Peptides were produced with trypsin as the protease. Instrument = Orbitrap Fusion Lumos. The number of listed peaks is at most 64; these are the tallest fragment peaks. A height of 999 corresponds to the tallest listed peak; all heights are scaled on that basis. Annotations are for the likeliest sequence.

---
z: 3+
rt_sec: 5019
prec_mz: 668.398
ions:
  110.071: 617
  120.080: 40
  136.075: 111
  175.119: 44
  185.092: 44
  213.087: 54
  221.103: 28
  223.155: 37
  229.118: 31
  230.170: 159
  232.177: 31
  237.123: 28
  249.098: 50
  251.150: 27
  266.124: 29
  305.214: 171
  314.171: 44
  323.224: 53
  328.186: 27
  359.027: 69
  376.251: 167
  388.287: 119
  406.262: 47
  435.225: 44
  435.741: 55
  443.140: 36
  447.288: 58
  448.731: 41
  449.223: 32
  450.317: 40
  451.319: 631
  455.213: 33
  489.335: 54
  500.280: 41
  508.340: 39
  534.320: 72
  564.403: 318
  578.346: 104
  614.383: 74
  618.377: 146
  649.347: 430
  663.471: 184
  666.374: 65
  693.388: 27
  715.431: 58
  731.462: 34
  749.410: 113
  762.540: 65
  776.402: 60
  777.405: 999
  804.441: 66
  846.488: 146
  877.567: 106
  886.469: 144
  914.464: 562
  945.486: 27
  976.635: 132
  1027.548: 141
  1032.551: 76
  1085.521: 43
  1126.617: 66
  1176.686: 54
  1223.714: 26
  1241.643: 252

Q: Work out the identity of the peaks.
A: 451.32: y1 +K[+304.2071] | 564.40: y2 +L | 663.47: y3 +V | 762.54: y4 +V | 877.57: y5 +D | 976.64: y6 +V | 376.25: b1 +[+304.2071]-A | 447.29: b2 +A | 534.32: b3 +S | 649.35: b4 +D | 777.41: b5 +Q | 914.46: b6 +H | 1027.55: b7 +I | 1126.62: b8 +V | 1241.64: b9 +D | 448.73: b6-18(2+) | 449.22: b6-17(2+) | 749.41: a5 | 886.47: a6 | 223.16: int. HI-28 | 251.15: int. HI | 266.12: int. QH | 314.17: int. VDV | 328.19: int. IVD | 110.07: imm H | 305.21: tag ion

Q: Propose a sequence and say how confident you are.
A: [+304.2071]-AASDQHIVDVVLK[+304.2071], probability 99%

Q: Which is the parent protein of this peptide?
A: Collagen alpha-2(IX) chain (Col9a2, Q07643), residues 518 to 530.